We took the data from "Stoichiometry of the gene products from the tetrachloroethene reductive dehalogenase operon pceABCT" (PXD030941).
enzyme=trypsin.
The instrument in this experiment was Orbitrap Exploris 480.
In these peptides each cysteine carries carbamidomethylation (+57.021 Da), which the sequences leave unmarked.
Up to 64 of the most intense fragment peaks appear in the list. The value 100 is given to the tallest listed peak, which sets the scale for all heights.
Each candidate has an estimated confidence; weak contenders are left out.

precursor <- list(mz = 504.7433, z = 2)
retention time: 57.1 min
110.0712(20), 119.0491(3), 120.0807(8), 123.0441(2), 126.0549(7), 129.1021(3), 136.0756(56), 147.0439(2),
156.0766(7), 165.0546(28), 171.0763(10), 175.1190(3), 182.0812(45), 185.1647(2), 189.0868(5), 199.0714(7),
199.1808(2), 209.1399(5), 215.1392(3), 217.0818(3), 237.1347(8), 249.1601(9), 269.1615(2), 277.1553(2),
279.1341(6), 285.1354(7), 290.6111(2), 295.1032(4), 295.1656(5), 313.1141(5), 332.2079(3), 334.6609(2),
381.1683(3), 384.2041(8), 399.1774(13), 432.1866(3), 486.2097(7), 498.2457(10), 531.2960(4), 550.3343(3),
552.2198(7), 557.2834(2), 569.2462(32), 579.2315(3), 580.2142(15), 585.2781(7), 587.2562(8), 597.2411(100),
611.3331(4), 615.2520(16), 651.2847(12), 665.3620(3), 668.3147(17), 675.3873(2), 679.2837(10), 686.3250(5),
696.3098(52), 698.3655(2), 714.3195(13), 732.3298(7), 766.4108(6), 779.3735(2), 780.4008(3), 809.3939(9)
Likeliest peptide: ESNFHVLY, probability 0.99
Mods: none; Calculated mass: 1007.4712 Da; Bonds covered: 5 of 7; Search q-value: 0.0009; Measured neutral mass: 1007.472 Da; Order taken from the database: E1-S2, N3-F4
Peaks accounted for:
| m/z | ion |
|---|---|
| 110.0712 | Imm-H |
| 120.0807 | Imm-F |
| 136.0756 | Imm-Y |
| 182.0812 | y1 |
| 189.0868 | a2 |
| 199.0714 | b2-H2O |
| 209.1399 | int(HV-CO) |
| 217.0818 | b2 |
| 237.1347 | int(HV) |
| 277.1553 | y2-H2O |
| 285.1354 | int(FH) |
| 295.1656 | y2 |
| 313.1141 | b3-H2O |
| 384.2041 | int(FHV) |
| 399.1774 | int(NFH) |
| 486.2097 | int(SNFH) |
| 498.2457 | int(NFHV) |
| 531.2960 | y4 |
| 587.2562 | a5 |
| 597.2411 | b5-H2O |
| 615.2520 | b5 |
| 686.3250 | a6 |
| 696.3098 | b6-H2O |
| 714.3195 | b6 |
| 809.3939 | b7-H2O |